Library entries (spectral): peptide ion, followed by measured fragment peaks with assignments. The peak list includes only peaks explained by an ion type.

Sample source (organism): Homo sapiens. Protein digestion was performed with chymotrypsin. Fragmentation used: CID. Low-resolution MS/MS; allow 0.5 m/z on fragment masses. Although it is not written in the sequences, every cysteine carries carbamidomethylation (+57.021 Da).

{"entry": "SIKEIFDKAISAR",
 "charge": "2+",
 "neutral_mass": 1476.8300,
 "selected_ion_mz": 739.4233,
 "msms": [[446.3, 120, "y4"], [458.3, 191, "b4"], [517.3, 172, "y5"], [571.3, 159, "b5"], [639.5, 797, "y11++"], [645.4, 555, "y6"], [646.5, 113, "y6 iso1"], [730.6, 1000, "precursor-H2O++"], [760.5, 210, "y7"], [833.4, 276, "b7"], [907.5, 678, "y8"], [908.5, 211, "y8 iso1"], [1020.6, 493, "y9"], [1021.6, 144, "y9 iso1"], [1145.7, 109, "b10"], [1149.6, 379, "y10"]]}
Probability correct: 0.99

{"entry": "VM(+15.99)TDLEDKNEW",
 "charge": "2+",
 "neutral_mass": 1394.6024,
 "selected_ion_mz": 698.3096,
 "msms": [[576.2, 149, "y4 or b5"], [596.4, 547, "b10++"], [689.7, 1000, "precursor-H2O++"], [820.4, 152, "y6 or b7"], [1048.4, 99, "y8"], [1149.5, 233, "y9"], [1150.5, 159, "y9 iso1"], [1174.5, 114, "b10-NH3"], [1191.5, 334, "b10"]]}
Probability correct: 0.99